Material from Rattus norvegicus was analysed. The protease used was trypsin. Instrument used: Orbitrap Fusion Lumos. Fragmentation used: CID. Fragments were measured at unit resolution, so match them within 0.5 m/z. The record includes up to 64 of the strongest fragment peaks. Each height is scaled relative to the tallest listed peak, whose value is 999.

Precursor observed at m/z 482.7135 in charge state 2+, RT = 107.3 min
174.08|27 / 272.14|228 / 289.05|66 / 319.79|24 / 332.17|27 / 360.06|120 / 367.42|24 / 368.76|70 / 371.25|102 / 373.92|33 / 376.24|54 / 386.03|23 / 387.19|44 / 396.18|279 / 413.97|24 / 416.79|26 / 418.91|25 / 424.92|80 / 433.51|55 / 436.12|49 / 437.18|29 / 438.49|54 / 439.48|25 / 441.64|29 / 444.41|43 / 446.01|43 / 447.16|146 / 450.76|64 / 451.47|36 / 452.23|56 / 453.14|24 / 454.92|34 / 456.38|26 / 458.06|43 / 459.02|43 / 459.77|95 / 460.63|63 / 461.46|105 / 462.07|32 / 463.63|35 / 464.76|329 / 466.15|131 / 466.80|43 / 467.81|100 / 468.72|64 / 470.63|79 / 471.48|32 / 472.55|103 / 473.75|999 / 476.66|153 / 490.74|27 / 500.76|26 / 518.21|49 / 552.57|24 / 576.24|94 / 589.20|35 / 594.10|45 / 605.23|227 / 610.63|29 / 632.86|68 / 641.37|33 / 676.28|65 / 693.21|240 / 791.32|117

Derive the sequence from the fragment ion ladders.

Precursor neutral mass is 963.412 Da (m/z 482.7135, charge state 2+).

y series, C-terminal residue first, counted from water plus a proton (19.018):
y2 272.14: +253.12 = a mass that would fit P + R
y3 371.25: +99.11 = V
y4 518.21: +146.96 = maybe F, or M(+15.99)
y5 605.23: +87.02 = S
y6 676.28: +71.05 = A
y7 791.32: +115.04 = D
From the final y ion to the full peptide (MH+): 173.10 = a gap (residues unknown)

The b-ion series, read from the N-terminus, with a start of 1.007 (one proton):
b(n) 174.08: +173.07 = a gap (residues unknown)
b(n) 289.05: +114.97 = D
b(n) 360.06: +71.01 = A
b(n) 447.16: +87.10 = S
b(n) 594.10: +146.94 = maybe F, or M(+15.99)
b(n) 693.21: +99.11 = V
From the last b ion to the whole peptide (MH+ - H2O): 253.20 = a mass that would fit P + R

From these steps alone: [gap 173.07]DAS[gap 146.94]V[gap 253.12].

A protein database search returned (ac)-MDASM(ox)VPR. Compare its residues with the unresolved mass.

(ac)-M accounts for the 173.07 gap (calc. 173.051).
M(ox) accounts for the 146.94 gap (calc. 147.035).
PR accounts for the 253.12 gap (calc. 253.154).
Total: 963.415 Da calculated, 963.412 Da from the precursor.

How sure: very strong
Assigned peaks:
174.08: b1
272.14: y2
289.05: b2
332.17: a3
360.06: b3
371.25: y3
396.18: y7++
447.16: b4
473.75: precursor-H2O++
518.21: y4
594.10: b5
605.23: y5
676.28: y6
693.21: b6
791.32: y7